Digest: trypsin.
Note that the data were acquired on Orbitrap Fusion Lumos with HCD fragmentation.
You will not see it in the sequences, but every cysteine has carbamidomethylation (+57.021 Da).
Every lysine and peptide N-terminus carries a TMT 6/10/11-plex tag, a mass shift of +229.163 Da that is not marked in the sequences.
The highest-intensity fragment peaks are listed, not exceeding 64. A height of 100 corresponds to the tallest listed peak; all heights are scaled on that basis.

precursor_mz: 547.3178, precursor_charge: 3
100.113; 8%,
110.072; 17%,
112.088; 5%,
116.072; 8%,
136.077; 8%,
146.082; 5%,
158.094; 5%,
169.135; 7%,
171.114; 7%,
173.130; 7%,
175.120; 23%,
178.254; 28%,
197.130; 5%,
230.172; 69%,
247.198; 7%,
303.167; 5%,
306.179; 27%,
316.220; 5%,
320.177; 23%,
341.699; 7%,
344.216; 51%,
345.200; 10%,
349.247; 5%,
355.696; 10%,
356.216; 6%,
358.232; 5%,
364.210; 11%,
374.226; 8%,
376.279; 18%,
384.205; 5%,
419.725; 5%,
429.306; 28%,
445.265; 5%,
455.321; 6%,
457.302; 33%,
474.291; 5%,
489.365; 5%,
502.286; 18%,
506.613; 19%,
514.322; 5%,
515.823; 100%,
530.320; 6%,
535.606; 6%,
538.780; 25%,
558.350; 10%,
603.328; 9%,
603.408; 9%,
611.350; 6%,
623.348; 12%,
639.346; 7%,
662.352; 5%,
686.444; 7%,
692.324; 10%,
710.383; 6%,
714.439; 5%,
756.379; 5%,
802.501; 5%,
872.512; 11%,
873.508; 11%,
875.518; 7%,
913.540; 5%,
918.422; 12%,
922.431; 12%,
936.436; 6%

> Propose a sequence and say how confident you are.
SQGHAQAQNLK
P(correct): 99%

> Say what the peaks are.
immonium H: 110.072
intact tag: 230.172
b4(2+): 320.177
b5(2+): 355.696
y1: 376.279
b6(2+): 419.725
b2: 445.265
a3: 474.291
y2: 489.365
b3: 502.286
y3: 603.408
a4: 611.350
b4: 639.346
b5: 710.383
y4-NH3: 714.439
y5: 802.501
y6-NH3: 913.540

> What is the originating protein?
Ketol-acid reductoisomerase (NADP(+)) (ilvC, B8FU98), residues 27 to 37.

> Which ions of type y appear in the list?
y1, y2, y3 and y5.